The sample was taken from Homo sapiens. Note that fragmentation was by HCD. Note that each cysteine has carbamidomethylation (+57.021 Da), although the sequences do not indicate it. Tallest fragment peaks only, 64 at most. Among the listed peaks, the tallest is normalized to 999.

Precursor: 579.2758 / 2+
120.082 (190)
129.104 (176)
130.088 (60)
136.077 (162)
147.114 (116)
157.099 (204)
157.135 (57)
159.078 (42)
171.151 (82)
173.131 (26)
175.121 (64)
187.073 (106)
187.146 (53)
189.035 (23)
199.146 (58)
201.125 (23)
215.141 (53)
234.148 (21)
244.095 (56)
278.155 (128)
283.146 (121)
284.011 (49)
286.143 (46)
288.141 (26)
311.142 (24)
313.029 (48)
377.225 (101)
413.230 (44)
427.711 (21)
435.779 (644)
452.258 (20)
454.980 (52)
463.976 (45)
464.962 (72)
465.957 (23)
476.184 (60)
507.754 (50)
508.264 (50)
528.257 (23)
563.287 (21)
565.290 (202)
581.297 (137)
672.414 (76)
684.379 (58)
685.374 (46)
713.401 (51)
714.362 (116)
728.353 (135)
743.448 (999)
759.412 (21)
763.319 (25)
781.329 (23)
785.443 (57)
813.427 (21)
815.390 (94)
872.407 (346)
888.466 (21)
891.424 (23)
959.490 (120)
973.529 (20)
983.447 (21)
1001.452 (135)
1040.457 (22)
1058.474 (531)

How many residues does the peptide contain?
11 residues.

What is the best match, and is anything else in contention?
- VGEGSYGMVMK (99%)

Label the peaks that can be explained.
- a2+, 129.104
- y1-NH3+, 130.088
- imm(Y), 136.077
- y1+, 147.114
- b2+, 157.099
- int. GE-CO, 159.078
- int. GE, 187.073
- int. GEG, 244.095
- y2+, 278.155
- y5++, 283.146
- b3+, 286.143
- int. GMV, 288.141
- y3+, 377.225
- y4+, 508.264
- y5+, 565.290
- y6+, 728.353
- b8-H2O+, 763.319
- b8+, 781.329
- y7+, 815.390
- y8+, 872.407
- y9-H2O+, 983.447
- y9+, 1001.452
- y10-H2O+, 1040.457
- y10+, 1058.474

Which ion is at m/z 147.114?
You are looking at y1+ at m/z 147.114, which corresponds to the last residue (K), charge 1+.

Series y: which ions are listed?
y1, y2, y3, y4, y5, y6, y7, y8, y9 and y10.